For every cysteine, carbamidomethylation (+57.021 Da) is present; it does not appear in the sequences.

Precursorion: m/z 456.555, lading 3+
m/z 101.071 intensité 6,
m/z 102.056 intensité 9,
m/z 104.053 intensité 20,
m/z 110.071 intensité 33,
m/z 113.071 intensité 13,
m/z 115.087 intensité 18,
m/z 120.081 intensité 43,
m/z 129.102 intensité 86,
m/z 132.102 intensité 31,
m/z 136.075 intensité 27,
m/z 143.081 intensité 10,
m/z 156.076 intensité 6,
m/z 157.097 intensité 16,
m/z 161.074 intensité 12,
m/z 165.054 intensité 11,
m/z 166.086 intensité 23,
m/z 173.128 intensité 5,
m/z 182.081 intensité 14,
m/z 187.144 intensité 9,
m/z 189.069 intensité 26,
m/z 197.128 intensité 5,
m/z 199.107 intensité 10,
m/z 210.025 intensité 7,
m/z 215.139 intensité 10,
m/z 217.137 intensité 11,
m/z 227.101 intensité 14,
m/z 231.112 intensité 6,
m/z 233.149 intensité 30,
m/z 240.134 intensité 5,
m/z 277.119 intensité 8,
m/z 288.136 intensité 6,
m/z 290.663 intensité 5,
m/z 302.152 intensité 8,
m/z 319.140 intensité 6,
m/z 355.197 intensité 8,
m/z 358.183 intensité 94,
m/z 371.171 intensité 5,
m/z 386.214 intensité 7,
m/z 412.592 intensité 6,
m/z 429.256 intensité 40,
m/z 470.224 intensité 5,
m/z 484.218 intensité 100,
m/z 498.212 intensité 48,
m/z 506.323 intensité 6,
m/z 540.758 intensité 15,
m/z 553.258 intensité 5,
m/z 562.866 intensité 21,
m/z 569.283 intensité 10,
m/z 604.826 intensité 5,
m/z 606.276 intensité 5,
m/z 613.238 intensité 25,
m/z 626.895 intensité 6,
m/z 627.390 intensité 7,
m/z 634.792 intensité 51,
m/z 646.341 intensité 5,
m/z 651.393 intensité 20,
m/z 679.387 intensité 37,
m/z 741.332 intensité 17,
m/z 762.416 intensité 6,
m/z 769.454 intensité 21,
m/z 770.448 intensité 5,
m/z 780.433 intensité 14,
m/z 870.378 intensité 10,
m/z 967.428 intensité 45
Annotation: 182.08 is y1, 498.21 is y3, 613.24 is y4, 741.33 is y5, 371.17 is y5²⁺, 870.38 is y6, 967.43 is y7, 484.22 is y7²⁺, 540.76 is y8²⁺, 606.28 is y9²⁺, 634.79 is y10²⁺, 157.10 is b2, 288.14 is b3, 129.10 is a2, 161.07 is int. GM-CO, 189.07 is int. GM, 199.11 is int. PE-CO, 227.10 is int. PE, 302.15 is int. GML, 355.20 is int. PEK, 470.22 is int. PEKD, 102.06 is imm(E), 104.05 is imm(M), 136.08 is imm(Y)
Peptide call: VGMLPEKDCRY
P(correct): 0.99
Mods: only the fixed ones
Backbone bonds with an ion: 9 of 10
From protein: Destrin (DSTN, P60981)
Stretches of unproven order: C9-R10

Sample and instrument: The sample material stems from Homo sapiens. Proteolysis: chymotrypsin. Acquired on Q Exactive Plus with HCD.